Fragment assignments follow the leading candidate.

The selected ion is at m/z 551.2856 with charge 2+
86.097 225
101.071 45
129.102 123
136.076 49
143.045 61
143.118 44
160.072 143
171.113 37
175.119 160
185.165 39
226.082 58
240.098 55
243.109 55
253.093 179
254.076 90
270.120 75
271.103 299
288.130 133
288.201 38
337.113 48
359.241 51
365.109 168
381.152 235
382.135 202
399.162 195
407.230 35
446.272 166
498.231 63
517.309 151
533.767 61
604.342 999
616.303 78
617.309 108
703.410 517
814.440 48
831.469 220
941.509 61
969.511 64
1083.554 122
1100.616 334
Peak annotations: 604.342 -> y6 | 703.410 -> y7 | 271.103 -> b2 | 381.152 -> b3-18 | 86.097 -> immonium L/I | 831.469 -> y8 | 382.135 -> b3-17 | 399.162 -> b3 | 253.093 -> b2-18 | 446.272 -> y4 | 175.119 -> y1 | 517.309 -> y5 | 254.076 -> b2-17 | 498.231 -> b4 | 143.045 -> b1 | 941.509 -> y9-18 | 243.109 -> a2 | 359.241 -> y3 | 814.440 -> y8-17 | 101.071 -> immonium Q | 288.201 -> y2 | 407.230 -> y8-18^2
First choice: [Formyl]-NQQVSASALR
Confidence: 0.85
Close rivals: other 0.15
PTMs: formylation on the N-terminus | Elemental formula: C44H76N16O17 | Calculated monoisotopic mass: 1100.5574 Da | Error: -0.7 ppm | Matched intensity: 70% | Cleavages seen: 9 of 9 | Measured neutral mass: 1100.557 Da | Order not fixed by the main ion series: none

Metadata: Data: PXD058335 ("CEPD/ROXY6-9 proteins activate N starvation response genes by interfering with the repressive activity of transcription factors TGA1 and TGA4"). The sample material stems from Arabidopsis thaliana. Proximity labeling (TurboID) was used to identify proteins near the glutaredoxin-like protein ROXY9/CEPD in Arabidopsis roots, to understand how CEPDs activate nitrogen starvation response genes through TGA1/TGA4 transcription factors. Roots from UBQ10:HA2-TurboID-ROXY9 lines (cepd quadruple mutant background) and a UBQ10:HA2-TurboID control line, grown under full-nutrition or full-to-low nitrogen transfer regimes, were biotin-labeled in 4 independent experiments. Recorded for this sample: strain: Col-0; material: root; treatment: biotin 150 µM, 1 h; extract: streptavidin pull-down of biotinylated proteins. Enzymatic digestion was performed using trypsin. MS/MS acquired on Q Exactive HF. Fragment m/z values are singly charged equivalents where a charge could be assigned, and as recorded otherwise.